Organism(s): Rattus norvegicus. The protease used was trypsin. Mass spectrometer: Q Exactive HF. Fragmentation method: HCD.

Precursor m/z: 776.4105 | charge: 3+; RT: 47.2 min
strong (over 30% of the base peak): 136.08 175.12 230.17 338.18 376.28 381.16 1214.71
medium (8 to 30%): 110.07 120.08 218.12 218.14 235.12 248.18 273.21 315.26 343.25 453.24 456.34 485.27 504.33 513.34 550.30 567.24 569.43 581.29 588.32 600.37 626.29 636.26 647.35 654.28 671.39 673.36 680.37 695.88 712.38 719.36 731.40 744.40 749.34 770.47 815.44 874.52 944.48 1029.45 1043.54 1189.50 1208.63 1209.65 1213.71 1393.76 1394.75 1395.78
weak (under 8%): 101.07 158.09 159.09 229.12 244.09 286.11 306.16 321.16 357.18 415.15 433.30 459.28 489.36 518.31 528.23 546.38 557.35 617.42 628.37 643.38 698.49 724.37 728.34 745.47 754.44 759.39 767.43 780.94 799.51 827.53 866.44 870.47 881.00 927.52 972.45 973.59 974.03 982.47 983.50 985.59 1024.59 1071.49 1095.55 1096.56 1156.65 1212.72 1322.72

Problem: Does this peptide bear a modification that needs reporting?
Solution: Yes. To be listed: a TMT 6/10/11-plex tag on the N-terminus, trioxidation on C1, carbamidomethylation on C14 and a TMT 6/10/11-plex tag on K16.

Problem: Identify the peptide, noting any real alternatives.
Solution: [+229.1629]-C[+47.9847]WSLVAPHLVEAAC[+57.0215]HK[+229.1629]
Chance of being right: 90%

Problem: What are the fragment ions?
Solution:
y1	376.28
y2	513.34
y3	673.36
y4	744.40
y5	815.44
y6	944.48
y7	1043.54
y8	1156.65
y9++	647.35
y10++	695.88
y11++	731.40
y12++	780.94
y14++	881.00
y15++	974.03
b1	381.16
b2	567.24
b3	654.28
b5	866.44
b3-H2O	636.26
b4-H2O	749.34
a3	626.29
imm H	110.07
imm W	159.09
cleaved tag	230.17

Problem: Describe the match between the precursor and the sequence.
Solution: Calculation gives m/z 776.4062, hence an error of +5.5 ppm.

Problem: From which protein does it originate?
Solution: ARFGEF family member 3 (Arfgef3, A0A8I5ZMK5), residues 1202 to 1217 (shared; other genes: 1).

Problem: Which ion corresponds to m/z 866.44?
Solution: The peak at m/z 866.44 belongs to b5, i.e. the first 5 residues (CWSLV), charge 1+.